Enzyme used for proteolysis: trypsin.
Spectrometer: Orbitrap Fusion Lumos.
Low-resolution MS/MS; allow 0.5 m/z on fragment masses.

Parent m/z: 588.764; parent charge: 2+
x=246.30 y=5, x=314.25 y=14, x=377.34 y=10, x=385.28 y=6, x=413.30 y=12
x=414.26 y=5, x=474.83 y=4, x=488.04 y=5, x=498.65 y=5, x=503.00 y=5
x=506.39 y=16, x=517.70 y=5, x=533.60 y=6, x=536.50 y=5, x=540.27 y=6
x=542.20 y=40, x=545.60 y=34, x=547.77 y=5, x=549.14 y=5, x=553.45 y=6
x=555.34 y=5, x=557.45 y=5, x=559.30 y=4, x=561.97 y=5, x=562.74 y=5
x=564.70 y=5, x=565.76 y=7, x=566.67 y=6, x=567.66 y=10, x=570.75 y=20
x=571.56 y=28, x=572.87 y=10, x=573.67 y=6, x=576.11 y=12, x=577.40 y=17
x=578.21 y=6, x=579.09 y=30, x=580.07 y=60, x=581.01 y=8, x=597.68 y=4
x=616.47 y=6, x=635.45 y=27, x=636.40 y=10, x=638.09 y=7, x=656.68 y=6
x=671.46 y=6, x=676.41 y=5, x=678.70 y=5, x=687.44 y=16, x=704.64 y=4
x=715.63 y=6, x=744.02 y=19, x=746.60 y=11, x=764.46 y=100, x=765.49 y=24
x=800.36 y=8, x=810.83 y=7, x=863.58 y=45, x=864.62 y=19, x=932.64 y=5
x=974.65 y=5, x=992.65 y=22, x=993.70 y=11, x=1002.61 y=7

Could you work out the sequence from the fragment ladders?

For the precursor at m/z 588.764 in charge state 2+, the neutral mass is 1175.513 Da.

Starting from water plus a proton (19.018), the y series reads from the C-terminus:
y2 246.30: +227.28 = tentatively A + R, or K/Q + V, or L/I + N, order unknown
y3 377.34: +131.04 = M
y4 506.39: +129.05 = E
y5 635.45: +129.06 = E
y6 764.46: +129.01 = E
y7 863.58: +99.12 = V
y8 992.65: +129.07 = E
MH+ minus the last y ion: 183.87 = tentatively A + L/I, or P + S, order unknown

b-ion ladder, read starting at the N-terminus, from a single proton (1.007):
b ion 314.25: +313.24 = an unresolved gap
b ion 413.30: +99.05 = V
b ion 542.20: +128.90 = E
b ion 671.46: +129.26 = E
b ion 800.36: +128.90 = E
b ion 1002.61: +202.25 = tentatively A + M, or C + V, or D + S, or T + T, order unknown
From: last b ion; to: whole peptide (MH+ - H2O); difference: 155.90 = R

Joining the ladders at b 1002.61 and y 246.30: 71.38 = A

These singly charged ions give only part of the sequence: (183.87 Da)EVEEEMAR.

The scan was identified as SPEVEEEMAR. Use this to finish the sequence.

183.87: SP, 184.085 by calculation
Calculated mass 1175.513 Da; observed 1175.513 Da.

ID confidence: very strong
Annotation:
y6: 764.46
parent-18^2: 580.07
y7: 863.58
b5: 542.20
y9^2: 545.60
y5: 635.45
y6 iso1: 765.49
y8: 992.65
y7 iso1: 864.62
y4: 506.39
b3: 314.25
b4: 413.30
y8 iso1: 993.70
y3: 377.34
y5 iso1: 636.40
b7: 800.36
b9: 1002.61
a4: 385.28
b6: 671.46
y2: 246.30